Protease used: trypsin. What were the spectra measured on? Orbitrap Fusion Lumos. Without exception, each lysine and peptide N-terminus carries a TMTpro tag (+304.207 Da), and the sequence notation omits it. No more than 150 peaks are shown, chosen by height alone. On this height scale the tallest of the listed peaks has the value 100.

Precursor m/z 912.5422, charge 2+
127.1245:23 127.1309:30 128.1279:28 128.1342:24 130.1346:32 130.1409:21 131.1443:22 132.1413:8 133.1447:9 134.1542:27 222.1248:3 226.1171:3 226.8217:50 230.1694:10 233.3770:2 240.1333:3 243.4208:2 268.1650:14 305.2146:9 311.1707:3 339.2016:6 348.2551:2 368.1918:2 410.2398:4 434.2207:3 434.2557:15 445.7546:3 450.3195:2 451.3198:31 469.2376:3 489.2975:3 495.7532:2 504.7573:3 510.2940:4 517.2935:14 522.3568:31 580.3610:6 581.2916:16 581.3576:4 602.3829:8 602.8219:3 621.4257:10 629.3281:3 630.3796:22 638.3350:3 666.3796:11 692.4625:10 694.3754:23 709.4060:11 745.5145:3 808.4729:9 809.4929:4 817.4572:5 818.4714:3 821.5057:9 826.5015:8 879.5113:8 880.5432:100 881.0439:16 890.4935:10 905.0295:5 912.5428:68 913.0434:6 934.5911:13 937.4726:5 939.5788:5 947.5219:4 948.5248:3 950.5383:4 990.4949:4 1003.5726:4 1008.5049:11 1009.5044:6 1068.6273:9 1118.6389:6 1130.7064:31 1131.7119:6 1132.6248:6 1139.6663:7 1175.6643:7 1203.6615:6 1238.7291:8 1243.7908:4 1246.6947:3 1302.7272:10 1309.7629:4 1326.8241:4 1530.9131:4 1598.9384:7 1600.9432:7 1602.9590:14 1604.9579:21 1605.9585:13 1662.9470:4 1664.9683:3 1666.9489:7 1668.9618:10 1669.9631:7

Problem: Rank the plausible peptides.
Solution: EM[+15.9949]LPVLEAVAK
Assignment confidence: secure

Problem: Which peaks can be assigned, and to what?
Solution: 127.1245 (reporter ion); 127.1309 (reporter ion); 128.1279 (reporter ion); 128.1342 (reporter ion); 130.1346 (reporter ion); 130.1409 (reporter ion); 131.1443 (reporter ion); 132.1413 (reporter ion); 133.1447 (reporter ion); 134.1542 (reporter ion); 305.2146 (intact tag); 434.2557 (b1); 451.3198 (y1); 510.2940 (internal PVLEA); 517.2935 (b2-64); 522.3568 (y2); 581.2916 (b2); 621.4257 (y3); 630.3796 (b3-64); 666.3796 (a3); 692.4625 (y4); 694.3754 (b3); 821.5057 (y5); 826.5015 (b5-64); 880.5432 (p-64^2); 881.0439 (p-64^2 13C); 890.4935 (b5); 912.5428 (p^2); 913.0434 (p^2 13C); 934.5911 (y6); 939.5788 (b6-64); 1003.5726 (b6); 1068.6273 (b7-64); 1130.7064 (y8); 1131.7119 (y8 13C); 1132.6248 (b7); 1139.6663 (b8-64); 1175.6643 (a8); 1203.6615 (b8); 1238.7291 (b9-64); 1243.7908 (y9); 1302.7272 (b9); 1309.7629 (b10-64); 1326.8241 (y10-64)

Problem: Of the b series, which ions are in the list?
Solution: b1, b2, b3, b5, b6, b7, b8 and b9.

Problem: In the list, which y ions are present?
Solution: y1, y2, y3, y4, y5, y6, y8 and y9.

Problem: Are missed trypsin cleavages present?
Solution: Zero.

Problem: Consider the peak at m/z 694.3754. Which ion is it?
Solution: What appears at m/z 694.3754 is b3, namely the first 3 residues (EML), charge 1+.